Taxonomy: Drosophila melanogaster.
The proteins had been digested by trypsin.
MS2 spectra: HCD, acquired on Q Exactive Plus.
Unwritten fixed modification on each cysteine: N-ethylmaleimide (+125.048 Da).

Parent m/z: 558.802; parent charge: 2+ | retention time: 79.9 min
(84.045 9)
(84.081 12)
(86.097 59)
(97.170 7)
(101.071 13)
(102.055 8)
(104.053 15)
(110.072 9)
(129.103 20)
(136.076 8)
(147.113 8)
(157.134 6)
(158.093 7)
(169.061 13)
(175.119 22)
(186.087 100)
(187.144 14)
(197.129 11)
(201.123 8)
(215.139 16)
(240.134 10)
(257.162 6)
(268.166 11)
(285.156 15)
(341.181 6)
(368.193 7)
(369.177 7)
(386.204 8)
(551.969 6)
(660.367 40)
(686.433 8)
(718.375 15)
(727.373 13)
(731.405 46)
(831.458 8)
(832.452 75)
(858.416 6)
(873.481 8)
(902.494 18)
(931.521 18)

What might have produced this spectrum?
ANVTATAEALR, very high

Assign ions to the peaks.
  175.119 y_1
  660.367 y_6
  731.405 y_7
  832.452 y_8
  931.521 y_9
  186.087 b_2
  285.156 b_3
  386.204 b_4
  169.061 b_2-NH3
  368.193 b_4-H2O
  369.177 b_4-NH3
  158.093 a_2
  257.162 a_3
  201.123 internal-VT
  84.045 immonium E-H2O
  86.097 immonium L/I
  102.055 immonium E